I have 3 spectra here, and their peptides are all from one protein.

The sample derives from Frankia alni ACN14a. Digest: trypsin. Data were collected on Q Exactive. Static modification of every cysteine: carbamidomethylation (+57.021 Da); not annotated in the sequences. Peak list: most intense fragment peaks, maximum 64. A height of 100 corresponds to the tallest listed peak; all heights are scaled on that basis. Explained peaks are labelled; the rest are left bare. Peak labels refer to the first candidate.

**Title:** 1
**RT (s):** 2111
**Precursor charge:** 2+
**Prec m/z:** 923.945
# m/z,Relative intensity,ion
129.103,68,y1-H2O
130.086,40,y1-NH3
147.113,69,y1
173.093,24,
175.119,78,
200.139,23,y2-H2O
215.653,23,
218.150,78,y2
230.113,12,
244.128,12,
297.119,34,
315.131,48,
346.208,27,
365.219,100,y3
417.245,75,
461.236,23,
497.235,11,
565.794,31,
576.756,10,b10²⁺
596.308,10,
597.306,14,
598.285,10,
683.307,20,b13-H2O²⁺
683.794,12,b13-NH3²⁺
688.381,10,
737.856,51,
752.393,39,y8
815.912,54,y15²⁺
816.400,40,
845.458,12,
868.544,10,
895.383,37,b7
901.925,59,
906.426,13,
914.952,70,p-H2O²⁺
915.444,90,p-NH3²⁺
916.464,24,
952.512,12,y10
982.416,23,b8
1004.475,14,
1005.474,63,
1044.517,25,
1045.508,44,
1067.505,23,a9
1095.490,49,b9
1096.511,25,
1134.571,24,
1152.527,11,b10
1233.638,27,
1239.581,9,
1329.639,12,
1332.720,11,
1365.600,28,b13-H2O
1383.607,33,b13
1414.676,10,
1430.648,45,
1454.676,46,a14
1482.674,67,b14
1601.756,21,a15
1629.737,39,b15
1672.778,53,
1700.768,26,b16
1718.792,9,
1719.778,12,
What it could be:
1. SEERTYESIGSGSVFAK 0.99
Probable co-eluting peptide: TAAEGASEAELERDIER [z=2] - b2 173.093, y1 175.119, b3 244.128, y3 417.245, b14 1430.648, b16 1672.778

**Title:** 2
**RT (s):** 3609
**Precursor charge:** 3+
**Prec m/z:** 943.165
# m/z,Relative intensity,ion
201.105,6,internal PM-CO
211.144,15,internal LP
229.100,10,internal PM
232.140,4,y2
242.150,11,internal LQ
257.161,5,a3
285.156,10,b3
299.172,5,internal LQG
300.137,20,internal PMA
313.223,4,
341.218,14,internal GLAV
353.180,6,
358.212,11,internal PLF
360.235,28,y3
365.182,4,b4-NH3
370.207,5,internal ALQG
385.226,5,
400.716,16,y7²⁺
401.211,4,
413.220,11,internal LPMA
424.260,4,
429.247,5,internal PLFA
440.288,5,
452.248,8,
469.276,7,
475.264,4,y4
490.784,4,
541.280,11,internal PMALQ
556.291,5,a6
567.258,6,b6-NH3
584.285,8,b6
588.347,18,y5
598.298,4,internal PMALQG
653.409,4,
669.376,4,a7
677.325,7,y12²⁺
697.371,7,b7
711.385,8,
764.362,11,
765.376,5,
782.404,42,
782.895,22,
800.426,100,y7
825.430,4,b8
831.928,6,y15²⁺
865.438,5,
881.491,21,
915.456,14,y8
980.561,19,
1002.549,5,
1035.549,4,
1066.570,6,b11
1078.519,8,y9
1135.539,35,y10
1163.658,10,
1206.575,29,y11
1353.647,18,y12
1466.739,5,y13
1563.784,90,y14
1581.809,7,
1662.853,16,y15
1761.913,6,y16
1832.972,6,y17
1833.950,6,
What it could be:
1. GNLPMALQGLAVVPLFAGYDPDLDKGR 0.99

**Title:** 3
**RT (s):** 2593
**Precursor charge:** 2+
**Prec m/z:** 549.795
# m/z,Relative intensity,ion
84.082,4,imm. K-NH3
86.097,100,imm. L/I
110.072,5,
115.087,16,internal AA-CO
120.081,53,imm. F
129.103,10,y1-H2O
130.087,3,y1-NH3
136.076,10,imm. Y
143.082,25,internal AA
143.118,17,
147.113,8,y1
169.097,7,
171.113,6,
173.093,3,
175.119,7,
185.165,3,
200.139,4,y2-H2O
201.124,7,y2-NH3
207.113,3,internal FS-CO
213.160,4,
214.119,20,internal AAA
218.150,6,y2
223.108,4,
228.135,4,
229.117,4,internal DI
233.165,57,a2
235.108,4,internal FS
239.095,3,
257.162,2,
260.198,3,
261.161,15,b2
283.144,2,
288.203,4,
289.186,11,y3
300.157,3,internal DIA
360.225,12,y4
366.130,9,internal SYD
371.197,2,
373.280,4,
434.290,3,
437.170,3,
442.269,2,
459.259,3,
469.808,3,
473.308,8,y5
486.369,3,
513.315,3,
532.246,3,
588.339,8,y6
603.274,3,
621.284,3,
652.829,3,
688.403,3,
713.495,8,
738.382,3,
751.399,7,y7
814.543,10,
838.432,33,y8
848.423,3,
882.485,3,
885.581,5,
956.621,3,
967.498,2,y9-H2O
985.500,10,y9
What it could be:
1. IFSYDIAAAK 0.99

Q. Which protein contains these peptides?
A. Proteasome subunit beta (prcB, Q0RLT7).

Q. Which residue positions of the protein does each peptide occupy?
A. GNLPMALQGLAVVPLFAGYDPDLDKGR (141-167), IFSYDIAAAK (168-177), SEERTYESIGSGSVFAK (178-194).

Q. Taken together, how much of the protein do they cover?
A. 54 of the 274 residues, or 20%.